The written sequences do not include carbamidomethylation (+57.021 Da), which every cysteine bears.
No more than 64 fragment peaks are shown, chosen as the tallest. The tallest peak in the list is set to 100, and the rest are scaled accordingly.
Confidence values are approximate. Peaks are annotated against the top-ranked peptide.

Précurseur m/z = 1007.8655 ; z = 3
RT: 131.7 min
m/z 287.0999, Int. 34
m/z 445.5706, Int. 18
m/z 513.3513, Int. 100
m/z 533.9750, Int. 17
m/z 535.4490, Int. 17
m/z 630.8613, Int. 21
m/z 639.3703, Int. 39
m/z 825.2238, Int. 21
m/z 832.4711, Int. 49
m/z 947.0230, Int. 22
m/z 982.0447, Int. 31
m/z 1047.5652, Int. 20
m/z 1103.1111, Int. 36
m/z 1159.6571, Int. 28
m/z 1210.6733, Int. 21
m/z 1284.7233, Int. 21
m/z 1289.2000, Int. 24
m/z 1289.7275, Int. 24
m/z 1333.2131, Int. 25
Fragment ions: 513.3513 [y4]; 639.3703 [y11++]; 832.4711 [y14++ +CIL]; 982.0447 [y17++ +ALD]; 1103.1111 [y19++ +LE]; 1159.6571 [y20++ +L]; 1289.2000 [y23++ +GTT]; 287.0999 [b3 +DGN]; 630.8613 [y11-NH3++]
Match: DGNASGTTLLEALDCILPPTRPTDKPLR
Confidence in the match: 90%
Modifications: only the fixed ones
Calculated monoisotopic mass: 3020.5601 Da
Precursor mass error: +4.8 ppm
Backbone bonds with an ion: 8 of 27
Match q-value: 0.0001
Observed mass: 3020.575 Da
Residues whose order the peaks leave open: D1-N3, A4-S5, G6-T8, L10-E11, A12-D14, C15-L17, P18-D24, K25-R28

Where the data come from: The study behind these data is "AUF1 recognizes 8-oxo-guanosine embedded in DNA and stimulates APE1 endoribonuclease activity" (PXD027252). The origin of the sample is Homo sapiens. The sample was digested using trypsin. Setup: Q Exactive, HCD.